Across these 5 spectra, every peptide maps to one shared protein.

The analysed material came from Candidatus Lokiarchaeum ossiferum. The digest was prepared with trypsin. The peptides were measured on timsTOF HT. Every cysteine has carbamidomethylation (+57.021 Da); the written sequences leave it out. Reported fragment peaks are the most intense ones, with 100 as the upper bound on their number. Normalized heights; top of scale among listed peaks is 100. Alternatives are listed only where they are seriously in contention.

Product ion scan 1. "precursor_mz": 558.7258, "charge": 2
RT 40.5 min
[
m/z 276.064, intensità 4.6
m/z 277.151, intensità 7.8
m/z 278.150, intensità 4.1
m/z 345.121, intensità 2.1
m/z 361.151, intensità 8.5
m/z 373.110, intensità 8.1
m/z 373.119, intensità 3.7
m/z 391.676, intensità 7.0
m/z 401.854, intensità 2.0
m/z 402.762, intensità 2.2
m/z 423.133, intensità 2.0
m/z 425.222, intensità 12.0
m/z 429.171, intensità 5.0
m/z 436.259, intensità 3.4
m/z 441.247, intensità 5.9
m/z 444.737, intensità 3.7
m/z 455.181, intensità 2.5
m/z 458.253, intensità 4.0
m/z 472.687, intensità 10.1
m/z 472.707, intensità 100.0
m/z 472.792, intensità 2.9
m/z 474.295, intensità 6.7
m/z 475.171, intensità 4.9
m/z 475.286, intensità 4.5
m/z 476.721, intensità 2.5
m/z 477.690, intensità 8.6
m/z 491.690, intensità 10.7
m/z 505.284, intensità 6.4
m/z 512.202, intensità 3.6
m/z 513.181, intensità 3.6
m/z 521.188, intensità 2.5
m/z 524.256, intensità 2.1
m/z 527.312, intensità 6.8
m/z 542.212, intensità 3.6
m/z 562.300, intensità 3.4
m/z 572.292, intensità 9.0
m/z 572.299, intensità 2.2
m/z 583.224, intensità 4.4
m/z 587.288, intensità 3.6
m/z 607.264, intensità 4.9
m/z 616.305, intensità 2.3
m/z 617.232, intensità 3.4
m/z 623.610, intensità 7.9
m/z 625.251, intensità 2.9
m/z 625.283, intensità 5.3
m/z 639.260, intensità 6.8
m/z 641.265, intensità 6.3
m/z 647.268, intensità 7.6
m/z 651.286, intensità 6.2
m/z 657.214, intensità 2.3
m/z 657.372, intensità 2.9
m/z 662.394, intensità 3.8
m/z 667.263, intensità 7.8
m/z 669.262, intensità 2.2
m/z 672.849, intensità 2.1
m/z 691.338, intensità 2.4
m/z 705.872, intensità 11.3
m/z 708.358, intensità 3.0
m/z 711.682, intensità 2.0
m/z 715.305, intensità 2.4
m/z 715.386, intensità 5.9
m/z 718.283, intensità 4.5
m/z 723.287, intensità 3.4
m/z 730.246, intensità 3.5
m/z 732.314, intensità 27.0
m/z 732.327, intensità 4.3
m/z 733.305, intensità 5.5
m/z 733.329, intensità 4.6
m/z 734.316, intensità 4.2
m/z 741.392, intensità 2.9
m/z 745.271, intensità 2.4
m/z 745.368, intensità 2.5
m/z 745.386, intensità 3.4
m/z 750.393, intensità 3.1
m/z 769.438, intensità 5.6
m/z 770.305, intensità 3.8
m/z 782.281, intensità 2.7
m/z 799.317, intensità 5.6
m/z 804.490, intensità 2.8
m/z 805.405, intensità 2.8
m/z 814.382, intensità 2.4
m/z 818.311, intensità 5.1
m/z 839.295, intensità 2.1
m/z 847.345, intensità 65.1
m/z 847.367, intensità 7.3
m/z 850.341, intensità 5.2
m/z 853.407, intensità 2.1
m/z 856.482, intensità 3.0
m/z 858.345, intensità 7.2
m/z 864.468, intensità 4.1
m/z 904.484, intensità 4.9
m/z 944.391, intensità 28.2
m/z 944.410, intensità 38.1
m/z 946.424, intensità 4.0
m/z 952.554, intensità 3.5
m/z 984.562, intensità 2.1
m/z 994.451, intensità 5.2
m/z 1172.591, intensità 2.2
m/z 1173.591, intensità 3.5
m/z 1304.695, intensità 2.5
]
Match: GDPDCFFMK
Estimated confidence: very high
Lower-ranked matches: none
Peak annotations:
- y7^2, 472.71
- y6, 847.35
- y7, 944.41
- y3, 425.22
- y4, 572.29
- y5, 732.33
- y2, 278.15
- internal PDC, 373.12
- y5-NH3, 715.31
- b7, 839.30
- internal DCF, 423.13

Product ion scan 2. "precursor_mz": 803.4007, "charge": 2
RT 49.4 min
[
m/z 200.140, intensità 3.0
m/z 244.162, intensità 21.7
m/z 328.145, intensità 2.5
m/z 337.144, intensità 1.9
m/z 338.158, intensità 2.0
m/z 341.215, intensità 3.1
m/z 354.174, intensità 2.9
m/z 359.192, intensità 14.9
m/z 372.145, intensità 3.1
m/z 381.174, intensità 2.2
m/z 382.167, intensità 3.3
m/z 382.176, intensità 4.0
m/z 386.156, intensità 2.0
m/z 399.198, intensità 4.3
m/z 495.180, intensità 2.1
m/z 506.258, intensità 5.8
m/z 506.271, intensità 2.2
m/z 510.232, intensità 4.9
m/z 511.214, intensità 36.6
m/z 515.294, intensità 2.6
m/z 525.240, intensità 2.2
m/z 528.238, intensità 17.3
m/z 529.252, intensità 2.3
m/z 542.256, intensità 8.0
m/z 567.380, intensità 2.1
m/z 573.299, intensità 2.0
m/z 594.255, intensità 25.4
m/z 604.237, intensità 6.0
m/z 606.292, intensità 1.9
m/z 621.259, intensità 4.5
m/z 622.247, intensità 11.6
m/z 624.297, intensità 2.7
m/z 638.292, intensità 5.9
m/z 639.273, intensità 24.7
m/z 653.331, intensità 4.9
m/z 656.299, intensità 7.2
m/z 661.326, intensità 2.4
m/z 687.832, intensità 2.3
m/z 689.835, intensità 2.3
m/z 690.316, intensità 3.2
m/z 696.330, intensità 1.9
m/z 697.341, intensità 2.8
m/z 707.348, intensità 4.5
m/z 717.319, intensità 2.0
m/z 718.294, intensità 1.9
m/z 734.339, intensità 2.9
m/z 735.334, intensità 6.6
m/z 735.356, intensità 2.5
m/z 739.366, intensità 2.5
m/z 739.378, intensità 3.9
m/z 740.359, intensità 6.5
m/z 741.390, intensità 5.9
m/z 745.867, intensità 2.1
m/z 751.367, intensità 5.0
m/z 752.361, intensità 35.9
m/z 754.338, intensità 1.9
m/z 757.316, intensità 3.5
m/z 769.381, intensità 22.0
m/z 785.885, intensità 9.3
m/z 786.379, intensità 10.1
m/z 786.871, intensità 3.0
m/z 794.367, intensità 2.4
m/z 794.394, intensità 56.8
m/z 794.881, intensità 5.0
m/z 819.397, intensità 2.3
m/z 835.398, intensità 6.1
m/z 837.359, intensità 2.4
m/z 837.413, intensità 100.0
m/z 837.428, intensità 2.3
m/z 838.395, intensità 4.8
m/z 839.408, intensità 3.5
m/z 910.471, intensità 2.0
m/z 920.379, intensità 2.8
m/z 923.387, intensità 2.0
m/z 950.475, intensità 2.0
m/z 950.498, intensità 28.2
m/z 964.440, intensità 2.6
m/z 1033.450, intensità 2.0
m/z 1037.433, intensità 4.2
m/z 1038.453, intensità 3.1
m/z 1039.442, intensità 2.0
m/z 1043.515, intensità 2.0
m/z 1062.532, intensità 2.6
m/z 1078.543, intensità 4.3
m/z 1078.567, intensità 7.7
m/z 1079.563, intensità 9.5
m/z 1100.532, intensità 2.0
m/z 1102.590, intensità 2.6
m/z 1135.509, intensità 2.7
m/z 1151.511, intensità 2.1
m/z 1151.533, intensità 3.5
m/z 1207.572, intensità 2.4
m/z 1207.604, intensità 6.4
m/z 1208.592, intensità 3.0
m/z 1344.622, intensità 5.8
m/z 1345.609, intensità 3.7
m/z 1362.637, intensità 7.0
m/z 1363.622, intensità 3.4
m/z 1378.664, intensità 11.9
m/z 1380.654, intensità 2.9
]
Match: QVGNEQLPSFFDPK
Estimated confidence: very high
Lower-ranked matches: none
Peak annotations:
- y7, 837.41
- parent-H2O^2, 794.39
- b5-NH3, 511.21
- b7-NH3, 752.36
- y8, 950.50
- internal PSFFD, 594.26
- b6-NH3, 639.27
- b7, 769.38
- y2, 244.16
- b5, 528.24
- y3, 359.19
- y12, 1378.66
- y9+i, 1079.56
- y9, 1078.57
- b6, 656.30
- b12, 1362.64
- y6, 740.36
- y10, 1207.60
- a7, 741.39
- b6-H2O, 638.29
- b12-H2O, 1344.62
- y4, 506.26
- parent-NH3^2, 794.88
- b7-H2O, 751.37
- y5, 653.33
- b5-H2O, 510.23
- b4, 399.20
- b4-NH3, 382.18
- b12-NH3, 1345.61
- a2, 200.14
- y13^2, 739.37
- y11^2, 661.33
- y12^2, 689.84
- y7-H2O, 819.40
- b10, 1100.53

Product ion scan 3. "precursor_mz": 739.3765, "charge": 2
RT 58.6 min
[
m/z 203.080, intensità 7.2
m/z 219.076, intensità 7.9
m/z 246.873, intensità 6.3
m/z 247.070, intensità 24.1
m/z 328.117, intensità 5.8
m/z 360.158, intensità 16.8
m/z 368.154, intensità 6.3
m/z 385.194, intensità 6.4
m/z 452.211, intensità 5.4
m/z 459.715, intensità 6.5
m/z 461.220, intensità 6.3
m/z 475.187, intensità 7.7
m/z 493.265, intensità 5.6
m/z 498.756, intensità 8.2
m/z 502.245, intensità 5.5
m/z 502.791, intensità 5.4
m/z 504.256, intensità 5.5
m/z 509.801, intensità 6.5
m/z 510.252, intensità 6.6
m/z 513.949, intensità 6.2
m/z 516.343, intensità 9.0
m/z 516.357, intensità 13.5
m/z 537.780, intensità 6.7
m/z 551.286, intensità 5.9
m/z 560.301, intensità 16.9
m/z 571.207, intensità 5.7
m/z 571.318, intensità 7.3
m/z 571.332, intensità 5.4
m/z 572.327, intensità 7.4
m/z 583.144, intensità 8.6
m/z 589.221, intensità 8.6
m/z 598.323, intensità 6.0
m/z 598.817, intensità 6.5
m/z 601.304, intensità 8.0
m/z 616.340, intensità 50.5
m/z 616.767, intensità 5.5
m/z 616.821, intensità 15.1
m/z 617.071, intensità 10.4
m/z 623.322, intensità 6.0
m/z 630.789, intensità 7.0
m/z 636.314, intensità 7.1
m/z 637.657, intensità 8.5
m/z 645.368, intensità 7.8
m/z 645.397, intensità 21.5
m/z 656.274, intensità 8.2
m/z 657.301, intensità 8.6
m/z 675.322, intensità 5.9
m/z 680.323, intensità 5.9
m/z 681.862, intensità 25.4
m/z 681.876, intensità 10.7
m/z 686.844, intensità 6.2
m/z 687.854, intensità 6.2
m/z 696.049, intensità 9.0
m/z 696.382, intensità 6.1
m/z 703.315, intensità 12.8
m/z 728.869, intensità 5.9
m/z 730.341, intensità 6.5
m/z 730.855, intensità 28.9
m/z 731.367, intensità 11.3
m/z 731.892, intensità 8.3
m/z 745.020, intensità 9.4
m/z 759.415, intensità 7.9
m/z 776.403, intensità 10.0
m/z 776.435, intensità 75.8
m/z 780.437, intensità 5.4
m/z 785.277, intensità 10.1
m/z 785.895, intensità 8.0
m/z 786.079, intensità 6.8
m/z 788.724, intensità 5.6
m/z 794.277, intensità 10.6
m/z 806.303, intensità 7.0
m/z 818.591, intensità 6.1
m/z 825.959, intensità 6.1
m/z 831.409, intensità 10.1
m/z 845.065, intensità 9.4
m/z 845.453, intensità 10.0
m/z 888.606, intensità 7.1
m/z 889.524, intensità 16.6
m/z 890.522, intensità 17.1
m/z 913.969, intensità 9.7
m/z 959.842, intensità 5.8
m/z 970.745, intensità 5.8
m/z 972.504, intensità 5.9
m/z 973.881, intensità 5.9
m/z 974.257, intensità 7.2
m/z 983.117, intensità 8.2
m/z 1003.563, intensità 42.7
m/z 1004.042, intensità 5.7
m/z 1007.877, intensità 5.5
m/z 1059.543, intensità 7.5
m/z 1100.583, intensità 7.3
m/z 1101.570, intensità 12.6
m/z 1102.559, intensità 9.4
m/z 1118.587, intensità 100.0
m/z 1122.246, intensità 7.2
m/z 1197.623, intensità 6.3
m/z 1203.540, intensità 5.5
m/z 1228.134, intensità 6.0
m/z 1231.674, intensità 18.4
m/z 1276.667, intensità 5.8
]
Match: DMIDNIMEQLKK
Estimated confidence: very high
Lower-ranked matches: none
Peak annotations:
- y9, 1118.59
- y6, 776.44
- y10^2, 616.34
- y8, 1003.56
- parent-NH3^2, 730.86
- y11^2, 681.86
- y5, 645.40
- y10, 1231.67
- y7+i, 890.52
- b3, 360.16
- y7, 889.52
- y4, 516.36
- y9-NH3, 1101.57
- b5, 589.22
- y6-NH3, 759.42
- b4, 475.19
- y9-H2O, 1100.58
- y9-NH3^2, 551.29
- b10, 1203.54

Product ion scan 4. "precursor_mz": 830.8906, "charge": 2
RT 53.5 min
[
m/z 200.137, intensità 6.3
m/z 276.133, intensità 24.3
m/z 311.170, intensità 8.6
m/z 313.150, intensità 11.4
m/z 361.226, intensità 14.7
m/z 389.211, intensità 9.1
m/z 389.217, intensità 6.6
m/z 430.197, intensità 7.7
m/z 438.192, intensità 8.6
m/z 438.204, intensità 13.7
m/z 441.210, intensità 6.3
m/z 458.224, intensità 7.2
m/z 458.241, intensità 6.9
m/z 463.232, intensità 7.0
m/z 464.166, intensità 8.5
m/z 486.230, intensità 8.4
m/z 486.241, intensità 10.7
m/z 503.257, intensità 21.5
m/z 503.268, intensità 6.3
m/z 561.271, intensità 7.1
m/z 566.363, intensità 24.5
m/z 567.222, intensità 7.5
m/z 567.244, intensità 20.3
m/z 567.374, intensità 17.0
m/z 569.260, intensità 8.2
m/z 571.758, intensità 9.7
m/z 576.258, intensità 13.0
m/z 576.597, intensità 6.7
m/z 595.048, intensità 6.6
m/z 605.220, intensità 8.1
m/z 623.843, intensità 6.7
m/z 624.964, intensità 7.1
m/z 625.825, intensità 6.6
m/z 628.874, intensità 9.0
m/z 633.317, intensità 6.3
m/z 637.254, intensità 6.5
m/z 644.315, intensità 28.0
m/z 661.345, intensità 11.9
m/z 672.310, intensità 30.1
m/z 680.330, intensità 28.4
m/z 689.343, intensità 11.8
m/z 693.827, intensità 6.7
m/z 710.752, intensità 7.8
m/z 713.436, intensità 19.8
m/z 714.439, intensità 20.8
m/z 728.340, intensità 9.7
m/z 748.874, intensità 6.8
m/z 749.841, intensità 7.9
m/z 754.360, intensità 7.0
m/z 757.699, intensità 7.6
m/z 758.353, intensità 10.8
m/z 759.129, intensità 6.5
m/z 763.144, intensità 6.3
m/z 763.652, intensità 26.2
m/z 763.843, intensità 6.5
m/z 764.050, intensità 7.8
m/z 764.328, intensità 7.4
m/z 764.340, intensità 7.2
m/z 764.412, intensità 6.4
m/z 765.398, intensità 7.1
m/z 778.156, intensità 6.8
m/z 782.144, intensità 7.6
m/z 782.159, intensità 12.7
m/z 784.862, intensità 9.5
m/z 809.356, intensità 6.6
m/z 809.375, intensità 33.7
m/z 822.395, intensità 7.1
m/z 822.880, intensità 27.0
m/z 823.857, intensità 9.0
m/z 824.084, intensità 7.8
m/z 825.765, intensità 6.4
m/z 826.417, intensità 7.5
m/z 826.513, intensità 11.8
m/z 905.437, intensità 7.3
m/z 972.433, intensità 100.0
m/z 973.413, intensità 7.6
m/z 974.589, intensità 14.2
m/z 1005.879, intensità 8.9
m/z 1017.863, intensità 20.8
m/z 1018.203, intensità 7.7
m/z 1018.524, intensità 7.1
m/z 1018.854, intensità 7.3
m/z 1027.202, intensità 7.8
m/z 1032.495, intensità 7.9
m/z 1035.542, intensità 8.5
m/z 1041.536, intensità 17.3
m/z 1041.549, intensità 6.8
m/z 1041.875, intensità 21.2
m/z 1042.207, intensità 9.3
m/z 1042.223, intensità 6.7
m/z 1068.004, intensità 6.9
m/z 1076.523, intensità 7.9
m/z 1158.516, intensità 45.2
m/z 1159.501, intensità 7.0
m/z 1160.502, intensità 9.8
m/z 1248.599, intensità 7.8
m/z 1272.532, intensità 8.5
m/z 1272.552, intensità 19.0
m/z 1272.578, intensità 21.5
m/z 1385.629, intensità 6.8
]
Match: GAFLNWYEIEGM[+15.9949]SK
Estimated confidence: very high
Lower-ranked matches: none
Peak annotations:
- y8, 972.43
- y9, 1158.52
- y7, 809.38
- b6-NH3, 672.31
- y6, 680.33
- b3, 276.13
- b5, 503.26
- y5, 567.24
- y10, 1272.55
- a4, 361.23
- y4, 438.20
- a6, 661.35
- b6, 689.34
- y12-NH3^2, 758.35
- b5-NH3, 486.23
- b9-H2O, 1076.52
- y11, 1385.63
- b4, 389.22

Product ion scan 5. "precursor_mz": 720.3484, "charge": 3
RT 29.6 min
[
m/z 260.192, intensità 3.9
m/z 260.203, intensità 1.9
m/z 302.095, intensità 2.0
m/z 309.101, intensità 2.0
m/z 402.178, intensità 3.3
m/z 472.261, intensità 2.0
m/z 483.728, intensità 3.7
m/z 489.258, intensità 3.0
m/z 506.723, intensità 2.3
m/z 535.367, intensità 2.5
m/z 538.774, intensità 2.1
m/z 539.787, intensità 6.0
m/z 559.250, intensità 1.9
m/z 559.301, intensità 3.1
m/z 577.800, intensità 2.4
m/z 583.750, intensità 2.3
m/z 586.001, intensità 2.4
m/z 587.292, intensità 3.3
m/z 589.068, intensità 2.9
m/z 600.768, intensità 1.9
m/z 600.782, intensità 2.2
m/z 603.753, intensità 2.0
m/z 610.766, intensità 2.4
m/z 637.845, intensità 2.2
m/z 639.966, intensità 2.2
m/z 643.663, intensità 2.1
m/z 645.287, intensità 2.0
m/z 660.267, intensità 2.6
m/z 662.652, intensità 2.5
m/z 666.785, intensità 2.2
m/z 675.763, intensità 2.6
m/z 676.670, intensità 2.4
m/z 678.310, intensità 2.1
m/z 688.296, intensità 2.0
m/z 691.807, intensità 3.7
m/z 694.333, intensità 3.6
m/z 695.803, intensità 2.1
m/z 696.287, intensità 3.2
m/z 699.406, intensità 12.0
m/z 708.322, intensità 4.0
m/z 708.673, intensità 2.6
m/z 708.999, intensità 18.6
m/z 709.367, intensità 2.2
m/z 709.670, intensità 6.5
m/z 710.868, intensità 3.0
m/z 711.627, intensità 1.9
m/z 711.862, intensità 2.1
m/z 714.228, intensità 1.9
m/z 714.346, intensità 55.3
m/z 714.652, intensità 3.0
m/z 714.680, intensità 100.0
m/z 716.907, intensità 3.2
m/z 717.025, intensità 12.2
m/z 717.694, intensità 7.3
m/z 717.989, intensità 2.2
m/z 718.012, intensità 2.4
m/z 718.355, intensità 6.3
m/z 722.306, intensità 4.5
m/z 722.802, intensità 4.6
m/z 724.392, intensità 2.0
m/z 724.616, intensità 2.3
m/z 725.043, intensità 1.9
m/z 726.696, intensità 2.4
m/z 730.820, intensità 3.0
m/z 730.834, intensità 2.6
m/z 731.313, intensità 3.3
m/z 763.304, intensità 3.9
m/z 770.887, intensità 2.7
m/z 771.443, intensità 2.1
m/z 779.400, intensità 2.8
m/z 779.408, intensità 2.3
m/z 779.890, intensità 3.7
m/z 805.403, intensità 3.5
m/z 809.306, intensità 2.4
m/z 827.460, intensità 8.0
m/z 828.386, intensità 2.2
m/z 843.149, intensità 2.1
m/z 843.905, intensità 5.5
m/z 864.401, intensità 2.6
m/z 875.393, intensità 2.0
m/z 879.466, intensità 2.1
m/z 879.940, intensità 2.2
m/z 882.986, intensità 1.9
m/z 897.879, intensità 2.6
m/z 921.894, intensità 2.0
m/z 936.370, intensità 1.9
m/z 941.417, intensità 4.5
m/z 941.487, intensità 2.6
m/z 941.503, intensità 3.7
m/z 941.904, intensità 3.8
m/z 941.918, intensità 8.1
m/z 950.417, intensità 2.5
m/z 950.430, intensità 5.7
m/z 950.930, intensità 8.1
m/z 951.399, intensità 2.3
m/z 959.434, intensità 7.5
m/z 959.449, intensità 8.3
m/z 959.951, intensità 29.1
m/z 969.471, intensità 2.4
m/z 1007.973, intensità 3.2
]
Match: QICAEHNLDHNGAPIGGDIK
Estimated confidence: very high
Lower-ranked matches: none
Peak annotations:
- parent-NH3^3, 714.68
- parent-H2O^3, 714.35
- y7, 699.41
- y18^2, 959.45
- y18-NH3^2, 950.93
- y9, 827.46
- y11^2, 539.79
- y18-H2O^2, 950.43
- y16^2, 843.91
- b18-H2O^2, 941.42
- b6-NH3, 722.31
- y2, 260.19
- b18-NH3^2, 941.90
- y10, 941.50
- b8^2, 483.73
- b3, 402.18
- b13^2, 730.82
- y5, 489.26
- y14^2, 710.87
- y15^2, 779.40
- y15-NH3^2, 770.89
- b16^2, 864.40
- b18^2, 950.42
- y18^3, 639.97
- b11^2, 666.79
- b10-H2O^2, 600.77

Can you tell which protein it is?
Tubulin-like protein CetZ (NEF87_000709, A0ABY6HLN9).

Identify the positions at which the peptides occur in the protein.
QICAEHNLDHNGAPIGGDIK (24-43), GDPDCFFMK (44-52), QVGNEQLPSFFDPK (74-87), DMIDNIMEQLKK (110-121), GAFLNWYEIEGMSK (389-402).

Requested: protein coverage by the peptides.
The sequence coverage is 69 of 424 residues, equal to 16%.